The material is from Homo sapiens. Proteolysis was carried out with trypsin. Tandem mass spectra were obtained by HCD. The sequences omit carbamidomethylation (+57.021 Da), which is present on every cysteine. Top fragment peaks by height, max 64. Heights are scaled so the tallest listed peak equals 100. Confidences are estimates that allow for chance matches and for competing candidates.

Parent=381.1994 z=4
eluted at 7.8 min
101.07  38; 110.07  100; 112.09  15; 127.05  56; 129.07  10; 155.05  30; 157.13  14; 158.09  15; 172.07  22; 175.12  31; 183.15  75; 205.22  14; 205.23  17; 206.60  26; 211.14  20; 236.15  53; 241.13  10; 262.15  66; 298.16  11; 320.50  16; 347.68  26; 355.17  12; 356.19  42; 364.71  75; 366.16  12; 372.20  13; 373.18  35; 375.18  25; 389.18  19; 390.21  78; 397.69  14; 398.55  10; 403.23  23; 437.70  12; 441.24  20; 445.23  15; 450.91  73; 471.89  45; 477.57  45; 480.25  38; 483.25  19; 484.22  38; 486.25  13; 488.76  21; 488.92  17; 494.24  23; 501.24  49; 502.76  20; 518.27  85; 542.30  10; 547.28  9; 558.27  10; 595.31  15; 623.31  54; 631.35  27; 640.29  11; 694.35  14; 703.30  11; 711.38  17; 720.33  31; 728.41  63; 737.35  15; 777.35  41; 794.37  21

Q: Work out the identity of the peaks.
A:
175.12	y1
262.15	y2
390.21	y3
518.27	y4
631.35	y5
728.41	y6
364.71	y6²⁺
547.28	y9²⁺
450.91	y11³⁺
488.92	y12³⁺
172.07	b2
794.37	b7
397.69	b7²⁺
502.76	b9²⁺
158.09	y1-NH3
372.20	y3-H2O
373.18	y3-NH3
501.24	y4-NH3
711.38	y6-NH3
356.19	y6-NH3²⁺
155.05	b2-NH3
206.60	b4-NH3²⁺
640.29	b6-NH3
777.35	b7-NH3
389.18	b7-NH3²⁺
437.70	b8-NH3²⁺
494.24	b9-NH3²⁺
558.27	b10-NH3²⁺
183.15	internal PI-CO
211.14	internal PI
366.16	internal PMH
486.25	internal TRPM
101.07	Imm-Q
110.07	Imm-H
112.09	Imm-R-NH3

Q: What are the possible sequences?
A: {"GNTRPMHPIQQSR": "99%"}

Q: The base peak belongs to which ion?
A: What appears at m/z 110.07 is Imm-H, namely the immonium ion of histidine.